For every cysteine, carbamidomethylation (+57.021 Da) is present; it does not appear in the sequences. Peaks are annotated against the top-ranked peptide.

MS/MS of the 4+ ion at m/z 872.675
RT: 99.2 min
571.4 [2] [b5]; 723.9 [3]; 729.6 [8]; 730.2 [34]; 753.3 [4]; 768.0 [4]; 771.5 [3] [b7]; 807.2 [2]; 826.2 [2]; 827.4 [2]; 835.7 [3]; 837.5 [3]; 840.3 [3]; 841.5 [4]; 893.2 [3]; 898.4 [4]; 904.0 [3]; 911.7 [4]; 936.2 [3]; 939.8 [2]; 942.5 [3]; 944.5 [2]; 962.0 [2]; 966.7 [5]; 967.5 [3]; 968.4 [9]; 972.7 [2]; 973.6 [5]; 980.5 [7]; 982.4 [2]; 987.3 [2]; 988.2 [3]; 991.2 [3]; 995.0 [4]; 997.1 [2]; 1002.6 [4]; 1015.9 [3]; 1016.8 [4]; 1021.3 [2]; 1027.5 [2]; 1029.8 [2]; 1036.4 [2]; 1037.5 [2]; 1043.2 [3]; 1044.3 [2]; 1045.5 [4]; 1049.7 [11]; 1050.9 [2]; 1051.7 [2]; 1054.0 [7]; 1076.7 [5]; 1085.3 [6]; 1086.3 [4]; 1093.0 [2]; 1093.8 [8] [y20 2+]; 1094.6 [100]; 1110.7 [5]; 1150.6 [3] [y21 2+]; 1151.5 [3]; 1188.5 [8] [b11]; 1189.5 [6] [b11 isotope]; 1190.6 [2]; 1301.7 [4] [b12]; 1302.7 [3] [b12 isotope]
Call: DNIVESLSSNEIPSAESEYLSTRSTITNTAMK (90%)
Formula: C145H239N39O58S; Monoisotopic mass: 3486.6672 Da; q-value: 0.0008; Source protein: Lysophospholipase 1 (plb1, P78854); Position in protein: 59-90; Observed mass: 3486.671 Da; Residues whose order the peaks leave open: D1-E5, S6-L7, S8-E11, P13-K32

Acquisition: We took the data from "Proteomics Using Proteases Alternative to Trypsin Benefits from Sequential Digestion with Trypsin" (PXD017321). The sample was prepared from Schizosaccharomyces pombe OY26. Sample details: strain: oy26; material: whole cell lysate; extract: in-gel digest with AspN. The digesting enzyme was Asp-N. Fragmentation: CID; instrument: LTQ Orbitrap Elite. Fragment m/z values are accurate only to about 0.5.